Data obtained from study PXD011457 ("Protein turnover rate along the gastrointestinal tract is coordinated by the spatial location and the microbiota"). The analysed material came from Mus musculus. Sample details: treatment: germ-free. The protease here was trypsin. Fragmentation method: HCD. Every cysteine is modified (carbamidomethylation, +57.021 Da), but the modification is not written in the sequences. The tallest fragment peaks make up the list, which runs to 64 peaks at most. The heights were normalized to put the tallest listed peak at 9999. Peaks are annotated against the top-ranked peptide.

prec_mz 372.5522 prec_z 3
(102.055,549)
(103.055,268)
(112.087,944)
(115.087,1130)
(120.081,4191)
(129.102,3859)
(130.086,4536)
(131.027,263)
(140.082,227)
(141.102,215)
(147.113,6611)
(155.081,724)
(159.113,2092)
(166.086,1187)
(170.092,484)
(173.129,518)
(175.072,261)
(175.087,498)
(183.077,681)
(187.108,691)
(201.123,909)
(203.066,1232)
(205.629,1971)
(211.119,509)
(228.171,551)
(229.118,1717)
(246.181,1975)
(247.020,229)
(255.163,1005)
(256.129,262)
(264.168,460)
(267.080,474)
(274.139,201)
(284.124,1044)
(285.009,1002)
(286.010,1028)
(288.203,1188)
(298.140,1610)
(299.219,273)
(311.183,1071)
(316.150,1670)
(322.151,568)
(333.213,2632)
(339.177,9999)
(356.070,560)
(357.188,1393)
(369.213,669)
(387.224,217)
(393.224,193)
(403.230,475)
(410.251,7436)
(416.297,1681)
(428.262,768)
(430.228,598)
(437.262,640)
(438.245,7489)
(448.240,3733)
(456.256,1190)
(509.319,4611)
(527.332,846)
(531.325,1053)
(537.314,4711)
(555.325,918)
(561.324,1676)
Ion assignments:
  147.113 y1
  246.181 y2
  333.213 y3
  448.240 y4
  561.324 y5
  357.188 b3
  456.256 b4
  555.325 b5
  129.102 y1-H2O
  130.086 y1-NH3
  228.171 y2-H2O
  430.228 y4-H2O
  183.077 b2-H2O
  339.177 b3-H2O
  170.092 b3-H2O²⁺
  438.245 b4-H2O
  537.314 b5-H2O
  102.055 a1
  428.262 a4
  527.332 a5
  159.113 SV-CO internal
  175.072 DS-CO internal
  187.108 SV internal
  201.123 LD-CO internal
  203.066 DS internal
  229.118 LD internal
  298.140 LDS-H2O internal
  316.150 LDS internal
  112.087 imm R-NH3
Best match: EARVVLDSVK (99%)
PTMs: none | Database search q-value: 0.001 | Protein match: Tubulin-specific chaperone A (Tbca, P48428) | Protein positions: 96-105 | Stretches of unproven order: E1-R3